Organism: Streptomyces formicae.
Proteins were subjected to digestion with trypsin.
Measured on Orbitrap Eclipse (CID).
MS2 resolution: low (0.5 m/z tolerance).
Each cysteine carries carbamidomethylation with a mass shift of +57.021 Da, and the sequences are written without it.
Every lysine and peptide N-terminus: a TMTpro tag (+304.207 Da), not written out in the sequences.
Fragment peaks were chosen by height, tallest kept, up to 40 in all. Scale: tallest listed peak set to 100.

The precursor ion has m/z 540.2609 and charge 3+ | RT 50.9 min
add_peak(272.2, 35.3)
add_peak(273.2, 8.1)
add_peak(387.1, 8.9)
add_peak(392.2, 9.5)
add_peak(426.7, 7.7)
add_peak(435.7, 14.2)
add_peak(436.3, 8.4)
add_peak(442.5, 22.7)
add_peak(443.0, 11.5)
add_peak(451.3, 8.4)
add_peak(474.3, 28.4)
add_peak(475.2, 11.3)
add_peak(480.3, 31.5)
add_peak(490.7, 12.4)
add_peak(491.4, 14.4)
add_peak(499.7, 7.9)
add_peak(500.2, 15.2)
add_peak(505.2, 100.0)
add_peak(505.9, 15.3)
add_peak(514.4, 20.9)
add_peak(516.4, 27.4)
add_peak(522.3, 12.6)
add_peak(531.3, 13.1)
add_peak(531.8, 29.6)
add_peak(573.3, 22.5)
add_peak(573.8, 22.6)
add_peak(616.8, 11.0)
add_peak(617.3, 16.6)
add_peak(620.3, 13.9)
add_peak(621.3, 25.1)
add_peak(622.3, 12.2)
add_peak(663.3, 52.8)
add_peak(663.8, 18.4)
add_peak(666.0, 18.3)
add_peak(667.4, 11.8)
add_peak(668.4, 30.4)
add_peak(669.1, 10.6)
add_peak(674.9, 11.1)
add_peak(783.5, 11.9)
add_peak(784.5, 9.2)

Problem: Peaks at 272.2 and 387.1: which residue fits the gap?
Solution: The interval measures 114.9 and matches aspartate (D), residue mass 115.0.

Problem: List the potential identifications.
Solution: DAEYSQFSDPR [very high]

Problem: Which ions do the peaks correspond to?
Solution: 272.2 is y2 | 387.1 is y3 | 392.2 is a1 or b4²⁺ | 426.7 is b5-H2O²⁺ | 435.7 is b5²⁺ | 474.3 is y4 | 475.2 is y4 iso1 | 491.4 is b2 or y8-H2O²⁺ | 499.7 is b6²⁺ | 573.3 is b7²⁺ | 616.8 is b8²⁺ | 620.3 is b3 | 621.3 is y5 | 622.3 is y5 iso1 | 783.5 is b4

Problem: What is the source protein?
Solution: 2,3-bisphosphoglycerate-dependent phosphoglycerate mutase (gpmA, A0A291QBC2), residues 131 to 141.

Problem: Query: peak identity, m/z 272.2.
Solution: mz=272.2; ion=y2; description=the last 2 residues (PR), charge 1+